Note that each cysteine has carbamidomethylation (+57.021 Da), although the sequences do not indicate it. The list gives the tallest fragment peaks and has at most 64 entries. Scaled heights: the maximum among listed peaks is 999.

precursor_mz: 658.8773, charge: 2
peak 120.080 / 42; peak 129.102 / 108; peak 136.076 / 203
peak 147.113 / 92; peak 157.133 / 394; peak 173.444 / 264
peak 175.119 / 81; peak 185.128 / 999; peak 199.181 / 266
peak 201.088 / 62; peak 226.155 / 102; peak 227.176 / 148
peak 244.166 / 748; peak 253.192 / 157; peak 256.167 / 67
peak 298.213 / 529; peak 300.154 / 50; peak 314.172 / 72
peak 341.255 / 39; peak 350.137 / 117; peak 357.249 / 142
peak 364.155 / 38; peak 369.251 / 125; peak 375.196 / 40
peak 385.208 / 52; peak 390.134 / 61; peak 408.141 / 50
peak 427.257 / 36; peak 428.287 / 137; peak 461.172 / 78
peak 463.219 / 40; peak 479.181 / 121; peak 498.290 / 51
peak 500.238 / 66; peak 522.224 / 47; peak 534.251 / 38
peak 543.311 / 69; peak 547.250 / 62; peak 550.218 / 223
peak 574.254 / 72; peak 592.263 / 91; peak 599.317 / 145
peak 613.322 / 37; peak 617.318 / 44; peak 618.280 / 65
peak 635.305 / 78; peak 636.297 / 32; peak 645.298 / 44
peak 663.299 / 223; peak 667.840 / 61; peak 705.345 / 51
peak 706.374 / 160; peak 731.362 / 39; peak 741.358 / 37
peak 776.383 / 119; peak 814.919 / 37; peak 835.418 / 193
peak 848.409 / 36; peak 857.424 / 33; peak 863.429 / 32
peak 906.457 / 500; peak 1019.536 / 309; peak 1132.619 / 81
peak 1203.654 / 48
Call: IAILAEYDALPK
Confidence in the match: 99%
Modifications: none; Calculated monoisotopic mass: 1315.7388 Da; Explained intensity: 67%; Source protein: Peptidase M20 domain-containing protein 2 (amaA, D5RD34); Precursor neutral mass: 1315.740 Da; Residues the ladder does not order: none
Interpreted peaks: 185.128 -> b2; 244.166 -> y2; 298.213 -> b3; 906.457 -> y8; 157.133 -> a2; 1019.536 -> y9; 199.181 -> int. IL-CO; 136.076 -> imm Y; 835.418 -> y7; 706.374 -> y6; 227.176 -> int. IL; 357.249 -> y3; 428.287 -> y4; 369.251 -> int. AILA; 350.137 -> int. YDA; 129.102 -> y1-H2O; 226.155 -> y2-H2O; 147.113 -> y1; 1132.619 -> y10; 314.172 -> int. LAE; 543.311 -> y5; 201.088 -> int. AE; 408.141 -> int. EYD; 300.154 -> int. DAL; 1203.654 -> y11; 463.219 -> int. YDAL; 427.257 -> int. ILAE

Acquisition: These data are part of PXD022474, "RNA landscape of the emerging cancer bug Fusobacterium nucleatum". The specimen is from Fusobacterium nucleatum subsp. nucleatum ATCC 23726. The peptides come from proteins digested with trypsin. Spectra from Orbitrap Fusion, fragmentation method HCD.